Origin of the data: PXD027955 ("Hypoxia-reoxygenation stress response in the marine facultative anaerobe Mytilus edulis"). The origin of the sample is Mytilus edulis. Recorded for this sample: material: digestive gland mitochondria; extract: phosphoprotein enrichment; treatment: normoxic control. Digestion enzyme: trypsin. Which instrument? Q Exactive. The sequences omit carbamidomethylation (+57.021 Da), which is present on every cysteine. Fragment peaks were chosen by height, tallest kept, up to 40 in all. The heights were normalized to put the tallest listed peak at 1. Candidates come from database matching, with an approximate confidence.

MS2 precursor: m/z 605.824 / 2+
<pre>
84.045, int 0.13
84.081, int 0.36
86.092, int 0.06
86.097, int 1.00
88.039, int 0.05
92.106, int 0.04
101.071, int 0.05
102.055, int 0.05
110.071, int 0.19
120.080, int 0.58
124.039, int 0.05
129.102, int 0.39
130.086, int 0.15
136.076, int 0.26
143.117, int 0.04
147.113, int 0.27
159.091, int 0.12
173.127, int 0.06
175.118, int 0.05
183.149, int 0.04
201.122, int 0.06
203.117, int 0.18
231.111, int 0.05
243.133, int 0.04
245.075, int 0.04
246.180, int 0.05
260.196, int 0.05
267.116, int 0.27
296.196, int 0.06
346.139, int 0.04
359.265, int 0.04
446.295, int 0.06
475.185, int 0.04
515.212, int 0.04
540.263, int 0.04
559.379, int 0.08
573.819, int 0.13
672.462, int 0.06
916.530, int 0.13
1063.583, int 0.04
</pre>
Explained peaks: 147.11 [y(1)+ +K]; 246.18 [y(2)+ +V]; 359.27 [y(3)+ +L]; 446.30 [y(4)+ +S]; 559.38 [y(5)+ +I]; 672.46 [y(6)+ +I]; 916.53 [y(8)+ +DE]; 129.10 [y(1)-H2O+]; 130.09 [y(1)-NH3+]; 231.11 [b(2)-CH4SO+]; 346.14 [b(3)-CH4SO+]; 267.12 [a(2)+]; 573.82 [p-CH4SO++]; 173.13 [internal IS-CO]; 201.12 [internal IS]; 243.13 [internal EI]; 245.08 [internal DE]; 84.05 [immonium E-H2O]; 84.08 [immonium K-NH3]; 86.10 [immonium L/I]; 88.04 [immonium D]; 102.06 [immonium E]; 120.08 [immonium F]
First choice: M(+15.99)FDEIISLVK (0.70); M(+15.99)FDEIISIVK (0.30)
Mass alone cannot separate the I and L versions.